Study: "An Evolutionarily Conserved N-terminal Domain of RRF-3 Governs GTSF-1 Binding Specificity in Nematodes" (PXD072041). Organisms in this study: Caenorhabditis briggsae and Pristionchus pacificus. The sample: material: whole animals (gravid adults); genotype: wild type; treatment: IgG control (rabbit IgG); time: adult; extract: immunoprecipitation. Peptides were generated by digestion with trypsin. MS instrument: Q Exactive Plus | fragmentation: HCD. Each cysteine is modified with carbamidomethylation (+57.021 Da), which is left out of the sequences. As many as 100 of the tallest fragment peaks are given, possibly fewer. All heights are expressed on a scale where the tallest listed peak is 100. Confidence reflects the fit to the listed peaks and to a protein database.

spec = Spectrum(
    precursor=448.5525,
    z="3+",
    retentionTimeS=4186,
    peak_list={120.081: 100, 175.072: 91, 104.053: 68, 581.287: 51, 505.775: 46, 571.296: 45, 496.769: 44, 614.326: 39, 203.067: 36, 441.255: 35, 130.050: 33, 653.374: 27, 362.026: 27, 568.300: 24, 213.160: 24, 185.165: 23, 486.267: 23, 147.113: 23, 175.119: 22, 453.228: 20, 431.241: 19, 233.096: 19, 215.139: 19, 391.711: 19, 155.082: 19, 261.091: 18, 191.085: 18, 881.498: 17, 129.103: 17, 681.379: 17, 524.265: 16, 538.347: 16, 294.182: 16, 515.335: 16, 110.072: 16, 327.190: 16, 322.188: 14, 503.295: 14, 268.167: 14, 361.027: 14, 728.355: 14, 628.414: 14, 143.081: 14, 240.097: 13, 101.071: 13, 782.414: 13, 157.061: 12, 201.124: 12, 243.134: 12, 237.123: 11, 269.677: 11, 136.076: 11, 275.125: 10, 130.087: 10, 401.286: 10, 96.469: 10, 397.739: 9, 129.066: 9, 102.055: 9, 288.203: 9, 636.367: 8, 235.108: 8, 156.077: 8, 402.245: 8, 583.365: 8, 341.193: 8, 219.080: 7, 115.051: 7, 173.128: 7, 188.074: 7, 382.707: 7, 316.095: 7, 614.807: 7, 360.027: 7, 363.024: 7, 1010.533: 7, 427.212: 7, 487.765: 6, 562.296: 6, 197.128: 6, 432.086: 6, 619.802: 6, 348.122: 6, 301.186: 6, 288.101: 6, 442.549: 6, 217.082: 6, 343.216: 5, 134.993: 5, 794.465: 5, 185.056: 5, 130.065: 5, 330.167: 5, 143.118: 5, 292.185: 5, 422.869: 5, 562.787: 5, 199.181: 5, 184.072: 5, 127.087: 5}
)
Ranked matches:
1. DSMESLIHHFK (confidence 0.99)
Mass error: +1.3 ppm; Backbone bonds with an ion: 10 of 10; Residues whose order the peaks leave open: none
Assignments: {"Imm-E": 102.06, "Imm-M": 104.05, "Imm-H": 110.07, "Imm-F": 120.08, "y(1)-H2O": 129.10, "y(1)-NH3": 130.09, "y(1)": 147.11, "internal SL-CO": 173.13, "a(2)": 175.07, "b(2)-H2O": 185.06, "internal SM-CO": 191.09, "internal SL": 201.12, "b(2)": 203.07, "internal ES": 217.08, "internal SM": 219.08, "internal ME-CO": 233.10, "internal ME": 261.09, "internal HH": 275.13, "y(2)": 294.18, "b(3)-H2O": 316.10, "internal ESL": 330.17, "y(5)(2+)": 341.19, "internal SME": 348.12, "y(6)(2+)": 397.74, "y(3)": 431.24, "y(7)(2+)": 441.26, "p-H2O(3+)": 442.55, "y(8)-H2O(2+)": 496.77, "y(8)(2+)": 505.78, "y(9)-H2O(2+)": 562.30, "y(9)-NH3(2+)": 562.79, "y(4)": 568.30, "y(9)(2+)": 571.30, "y(10)(2+)": 614.81, "y(5)": 681.38, "y(6)": 794.47, "y(7)": 881.50, "y(8)": 1010.53}